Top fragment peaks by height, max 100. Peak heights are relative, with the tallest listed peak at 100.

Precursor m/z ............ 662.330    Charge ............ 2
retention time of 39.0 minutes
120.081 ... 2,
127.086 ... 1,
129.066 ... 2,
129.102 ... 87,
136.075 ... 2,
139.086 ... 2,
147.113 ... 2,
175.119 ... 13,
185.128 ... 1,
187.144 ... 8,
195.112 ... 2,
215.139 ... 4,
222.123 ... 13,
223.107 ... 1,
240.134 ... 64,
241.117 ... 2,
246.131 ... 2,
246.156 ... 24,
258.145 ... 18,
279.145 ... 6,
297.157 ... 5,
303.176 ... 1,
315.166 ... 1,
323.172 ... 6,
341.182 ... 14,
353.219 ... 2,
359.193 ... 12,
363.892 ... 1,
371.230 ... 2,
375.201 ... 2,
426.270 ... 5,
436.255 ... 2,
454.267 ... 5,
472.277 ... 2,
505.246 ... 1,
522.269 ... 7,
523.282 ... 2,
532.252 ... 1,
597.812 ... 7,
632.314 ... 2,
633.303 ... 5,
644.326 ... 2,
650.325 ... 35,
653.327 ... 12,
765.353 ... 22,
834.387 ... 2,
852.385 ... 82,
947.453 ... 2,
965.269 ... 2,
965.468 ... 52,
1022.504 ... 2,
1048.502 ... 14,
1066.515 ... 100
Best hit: EKTLSDQFEAR, probability 99%
PTMs: none | Molecular formula: C56H90N16O21 | Explained intensity: 77% | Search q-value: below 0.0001 | Measured neutral mass: 1322.645 Da | Residues whose order the peaks leave open: none
Peak annotations: [(175.119, "y1+"), (246.156, "y2+"), (375.201, "y3+"), (522.269, "y4+"), (650.325, "y5+"), (765.353, "y6+"), (852.385, "y7+"), (965.468, "y8+"), (1066.515, "y9+"), (597.812, "y10++"), (258.145, "b2+"), (359.193, "b3+"), (472.277, "b4+"), (505.246, "y4-NH3+"), (632.314, "y5-H2O+"), (633.303, "y5-NH3+"), (947.453, "y8-H2O+"), (1048.502, "y9-H2O+"), (240.134, "b2-H2O+"), (241.117, "b2-NH3+"), (341.182, "b3-H2O+"), (454.267, "b4-H2O+"), (653.327, "parent-H2O++"), (187.144, "internal-TL-CO"), (215.139, "internal-TL"), (120.081, "Imm-F")]

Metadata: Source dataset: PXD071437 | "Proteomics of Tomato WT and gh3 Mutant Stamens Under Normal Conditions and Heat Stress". The sample derives from Solanum lycopersicum. Sample details: strain: Micro-Tom; material: stamens from 10 mm floral buds. Protease: trypsin. Spectra were acquired on Q Exactive.